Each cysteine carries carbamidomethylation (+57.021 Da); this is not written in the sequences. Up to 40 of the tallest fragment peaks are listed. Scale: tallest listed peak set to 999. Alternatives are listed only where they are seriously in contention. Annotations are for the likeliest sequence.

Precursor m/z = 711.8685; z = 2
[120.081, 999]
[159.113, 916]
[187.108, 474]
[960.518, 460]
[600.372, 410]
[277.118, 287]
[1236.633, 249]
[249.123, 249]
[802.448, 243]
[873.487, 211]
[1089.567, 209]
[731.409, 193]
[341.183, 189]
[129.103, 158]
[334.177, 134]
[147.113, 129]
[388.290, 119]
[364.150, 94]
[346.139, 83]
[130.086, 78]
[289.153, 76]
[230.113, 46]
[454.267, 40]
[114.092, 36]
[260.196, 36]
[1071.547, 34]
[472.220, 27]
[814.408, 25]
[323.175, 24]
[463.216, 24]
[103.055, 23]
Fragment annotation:
147.113	y1
260.196	y2
388.290	y3
600.372	y5
731.409	y6
802.448	y7
873.487	y8
960.518	y9
1089.567	y10
1236.633	y11
187.108	b2
334.177	b3
463.216	b4
129.103	y1-H2O
130.086	y1-NH3
1071.547	y10-H2O
159.113	a2
230.113	internal-SAA
249.123	internal-FE-CO
277.118	internal-FE
341.183	internal-PDK
346.139	internal-FES-H2O
364.150	internal-FES
454.267	internal-PDKL
472.220	internal-MPDK
120.081	immonium F
Possible peptides:
- SVFESAAMPDKLK 0.99
Precursor error: -0.0 ppm; Backbone bonds with an ion: 10 of 12; Measured neutral mass: 1421.722 Da

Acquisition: Source species: Microbacterium sp. Sample details: strain: HG3. Proteins were subjected to digestion with trypsin. Data acquired on Q Exactive HF.